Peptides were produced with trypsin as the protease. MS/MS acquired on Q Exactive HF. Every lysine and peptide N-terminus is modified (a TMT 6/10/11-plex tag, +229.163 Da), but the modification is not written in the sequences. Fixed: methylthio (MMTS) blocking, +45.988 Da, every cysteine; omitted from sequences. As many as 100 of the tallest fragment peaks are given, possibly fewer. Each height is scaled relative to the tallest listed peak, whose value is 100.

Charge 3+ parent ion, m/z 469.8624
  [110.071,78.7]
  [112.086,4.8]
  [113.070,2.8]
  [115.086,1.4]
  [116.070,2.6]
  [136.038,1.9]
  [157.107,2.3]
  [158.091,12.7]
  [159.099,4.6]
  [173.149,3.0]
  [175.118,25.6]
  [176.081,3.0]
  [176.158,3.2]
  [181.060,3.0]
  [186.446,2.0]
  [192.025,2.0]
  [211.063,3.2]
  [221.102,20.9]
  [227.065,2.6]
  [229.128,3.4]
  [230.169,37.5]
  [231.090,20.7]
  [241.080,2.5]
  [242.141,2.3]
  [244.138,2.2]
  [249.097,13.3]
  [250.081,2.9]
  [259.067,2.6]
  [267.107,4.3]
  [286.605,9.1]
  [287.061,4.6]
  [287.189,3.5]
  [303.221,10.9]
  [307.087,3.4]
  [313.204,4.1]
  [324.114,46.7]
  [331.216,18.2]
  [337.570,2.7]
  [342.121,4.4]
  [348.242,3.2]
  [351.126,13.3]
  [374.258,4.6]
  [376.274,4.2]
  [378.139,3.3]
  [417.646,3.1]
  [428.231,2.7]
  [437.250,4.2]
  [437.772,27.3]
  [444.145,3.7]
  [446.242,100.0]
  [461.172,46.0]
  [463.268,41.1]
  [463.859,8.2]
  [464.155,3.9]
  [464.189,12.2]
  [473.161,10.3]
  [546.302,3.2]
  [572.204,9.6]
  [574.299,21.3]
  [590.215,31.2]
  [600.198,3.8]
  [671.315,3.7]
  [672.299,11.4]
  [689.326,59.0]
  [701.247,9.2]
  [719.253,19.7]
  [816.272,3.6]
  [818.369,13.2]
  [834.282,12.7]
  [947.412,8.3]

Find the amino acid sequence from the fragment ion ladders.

The precursor sits at m/z 469.8624 with charge 3+, so the neutral mass is 1406.565 Da.

With water plus a proton (19.018) as the starting point, the y ladder from the C-terminus reads:
y1 175.118: +156.100 = R
y2 324.114: +148.996 = C(+45.99)
y3 461.172: +137.058 = H
y4 590.215: +129.043 = E
y5 719.253: +129.038 = E
y6 834.282: +115.029 = D
Beyond the last y ion, up to the whole peptide (MH+): 573.29 = a gap that this step does not resolve

Take a proton (1.007) as the start and read the b series from the N-terminus:
b1 331.216: +330.209 = T with the terminal +229.16
b2 446.242: +115.026 = D
b3 574.299: +128.057 = Q
b4 689.326: +115.027 = D
b5 818.369: +129.043 = E
b6 947.412: +129.043 = E
What is left from the last b ion to MH+ less water: 442.15 = a gap that this step does not resolve

For the matched peptide, TDQDEEHCR, the calculated mass is 1406.576 Da.

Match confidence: 99%
Fragment assignments: 175.118 -> y1 | 324.114 -> y2 | 461.172 -> y3 | 231.090 -> y3++ | 590.215 -> y4 | 719.253 -> y5 | 834.282 -> y6 | 417.646 -> y6++ | 331.216 -> b1 | 446.242 -> b2 | 574.299 -> b3 | 689.326 -> b4 | 818.369 -> b5 | 947.412 -> b6 | 157.107 -> y1-H2O | 158.091 -> y1-NH3 | 307.087 -> y2-NH3 | 444.145 -> y3-NH3 | 572.204 -> y4-H2O | 286.605 -> y4-H2O++ | 701.247 -> y5-H2O | 351.126 -> y5-H2O++ | 816.272 -> y6-H2O | 473.161 -> y7-NH3++ | 428.231 -> b2-H2O | 671.315 -> b4-H2O | 672.299 -> b4-NH3 | 303.221 -> a1 | 546.302 -> a3 | 463.859 -> p-H2O+++ | 464.189 -> p-NH3+++ | 249.097 -> internal-EH-H2O | 259.067 -> internal-HC-CO | 267.107 -> internal-EH | 287.061 -> internal-HC | 110.071 -> imm. H | 112.086 -> imm. R-NH3 | 230.169 -> tag ion